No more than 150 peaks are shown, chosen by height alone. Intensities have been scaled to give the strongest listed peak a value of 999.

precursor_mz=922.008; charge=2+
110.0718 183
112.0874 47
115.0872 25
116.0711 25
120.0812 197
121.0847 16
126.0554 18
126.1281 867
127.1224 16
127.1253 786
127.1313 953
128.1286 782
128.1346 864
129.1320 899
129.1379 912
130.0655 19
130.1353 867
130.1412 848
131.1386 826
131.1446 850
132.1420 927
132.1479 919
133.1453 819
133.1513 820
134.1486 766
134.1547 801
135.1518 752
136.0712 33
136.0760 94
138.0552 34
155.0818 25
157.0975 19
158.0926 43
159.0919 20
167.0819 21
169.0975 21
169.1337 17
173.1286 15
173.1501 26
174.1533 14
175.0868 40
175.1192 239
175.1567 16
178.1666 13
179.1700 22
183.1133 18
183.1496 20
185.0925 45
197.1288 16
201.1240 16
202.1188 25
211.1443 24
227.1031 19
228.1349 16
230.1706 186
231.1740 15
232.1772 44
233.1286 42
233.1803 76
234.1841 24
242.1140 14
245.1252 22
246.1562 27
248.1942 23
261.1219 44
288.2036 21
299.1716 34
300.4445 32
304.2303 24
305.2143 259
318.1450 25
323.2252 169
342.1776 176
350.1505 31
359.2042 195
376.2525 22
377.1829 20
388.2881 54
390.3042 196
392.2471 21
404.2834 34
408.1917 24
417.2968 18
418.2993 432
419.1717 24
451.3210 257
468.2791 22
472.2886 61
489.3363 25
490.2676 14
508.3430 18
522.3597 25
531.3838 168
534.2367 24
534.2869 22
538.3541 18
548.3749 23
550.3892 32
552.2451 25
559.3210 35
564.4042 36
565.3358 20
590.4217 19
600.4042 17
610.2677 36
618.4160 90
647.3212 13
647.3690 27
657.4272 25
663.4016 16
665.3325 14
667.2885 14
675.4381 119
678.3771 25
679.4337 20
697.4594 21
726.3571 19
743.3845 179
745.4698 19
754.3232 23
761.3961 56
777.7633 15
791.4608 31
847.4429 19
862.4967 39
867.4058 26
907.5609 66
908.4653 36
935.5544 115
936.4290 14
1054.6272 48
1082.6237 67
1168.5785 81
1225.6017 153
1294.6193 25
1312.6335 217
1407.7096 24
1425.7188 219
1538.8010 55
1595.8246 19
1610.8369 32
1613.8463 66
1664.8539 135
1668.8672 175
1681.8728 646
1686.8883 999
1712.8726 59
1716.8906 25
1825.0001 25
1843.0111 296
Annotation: immonium R-NH3 112.09, immonium F 120.08, immonium F 13C 121.08, reporter 126.13, reporter 127.12, reporter 127.13, reporter 127.13, reporter 128.13, reporter 128.13, reporter 129.13, reporter 129.14, reporter 130.14, reporter 130.14, reporter 131.14, reporter 131.14, reporter 132.14, reporter 132.15, reporter 133.15, reporter 133.15, reporter 134.15, reporter 134.15, reporter 135.15, immonium Y 136.08, internal GP 155.08, internal PS-CO 157.10, y1-NH3 158.09, immonium W 159.09, internal PS-H2O 167.08, internal LS-CO 173.13, y1 175.12, internal LS-H2O 183.11, internal LP-CO 183.15, internal PS 185.09, internal LS 201.12, internal LP 211.14, internal PY-CO 233.13, internal SGP 242.11, y2-NH3 245.13, internal PY 261.12, cleaved tag 305.21, internal GPY 318.15, y3-NH3 342.18, internal FW(+15.99) 350.15, y3 359.20, a1 390.30, internal PYF 408.19, b1 418.30, y4 472.29, b2 531.38, y5 559.32, a3 590.42, b3-H2O 600.40, internal PYFW(+15.99) 610.27, b3 618.42, b4-H2O 657.43, b4 675.44, y6-H2O 743.38, y6 761.40, a6 907.56, y7 908.47, b6 935.55, a7 1054.63, b7 1082.62, y9 1168.58, y10 1225.60, y11-H2O 1294.62, y11 1312.63, y12-H2O 1407.71, y12 1425.72, prec 1843.01
Candidate sequences:
1. (+304.21)-LLSGPYFW(+15.99)SLPSR (90%)
Modifications: a TMTpro tag on the N-terminus and oxidation on W8
Chemical formula: C82[13C]7H132N18[15N]2O22
Share of listed intensity explained: 81%
Bond coverage: 10 of 12
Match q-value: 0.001
Organism: Homo sapiens

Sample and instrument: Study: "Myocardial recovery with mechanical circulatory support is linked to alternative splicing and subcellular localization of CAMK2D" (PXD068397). Taxonomy: Homo sapiens. Heart tissue reduced/alkylated (TCEP, chloroacetamide), SP3 Lys-C/trypsin digestion, TiO2 then Fe-NTA phosphopeptide enrichment, TMTpro labelling, high-pH reversed-phase fractionation into 12 fractions, nanoLC C18 on Q Exactive HF-X, DDA top15 HCD. Peptides were generated by digestion with trypsin. Analysis was carried out on Q Exactive HF-X. The software merged each recognised isotope cluster into one peak at charge 1.